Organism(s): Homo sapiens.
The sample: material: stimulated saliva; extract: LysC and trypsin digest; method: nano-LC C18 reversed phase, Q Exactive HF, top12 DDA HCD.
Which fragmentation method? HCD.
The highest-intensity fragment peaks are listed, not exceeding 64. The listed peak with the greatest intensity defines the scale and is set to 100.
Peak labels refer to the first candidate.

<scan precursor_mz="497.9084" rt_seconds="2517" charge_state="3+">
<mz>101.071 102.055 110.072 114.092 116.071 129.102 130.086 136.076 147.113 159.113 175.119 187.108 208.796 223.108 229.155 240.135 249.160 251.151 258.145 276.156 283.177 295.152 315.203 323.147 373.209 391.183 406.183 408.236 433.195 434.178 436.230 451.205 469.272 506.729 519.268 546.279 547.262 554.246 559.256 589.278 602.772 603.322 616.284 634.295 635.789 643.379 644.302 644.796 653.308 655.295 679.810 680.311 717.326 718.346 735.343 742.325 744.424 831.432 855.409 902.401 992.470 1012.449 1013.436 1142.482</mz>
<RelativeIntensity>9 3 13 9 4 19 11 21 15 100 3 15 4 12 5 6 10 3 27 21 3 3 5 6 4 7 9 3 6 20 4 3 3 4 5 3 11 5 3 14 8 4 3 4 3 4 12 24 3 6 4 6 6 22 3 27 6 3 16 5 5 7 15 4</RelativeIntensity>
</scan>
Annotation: 147.11 -> y1, 276.16 -> y2, 391.18 -> y3, 554.25 -> y4, 655.30 -> y5, 742.33 -> y6, 855.41 -> y7, 992.47 -> y8, 589.28 -> y11(2+), 653.31 -> y12(2+), 187.11 -> b2, 129.10 -> y1-H2O, 130.09 -> y1-NH3, 258.15 -> y2-H2O, 644.30 -> y12-H2O(2+), 644.80 -> y12-NH3(2+), 159.11 -> a2, 251.15 -> internal-HI, 323.15 -> internal-GGAH, 101.07 -> imm Q, 102.06 -> imm E, 110.07 -> imm H, 136.08 -> imm Y
Peptide: SVQGGAHISTYDEK
How sure: 99%
Modifications: none
Chemical formula: C63H98N18O24
Intensity explained: 61%
Bonds covered: 10 of 13
From protein: Mucin-5B (MUC5B, Q9HC84)
Location: 426-439
Species: Homo sapiens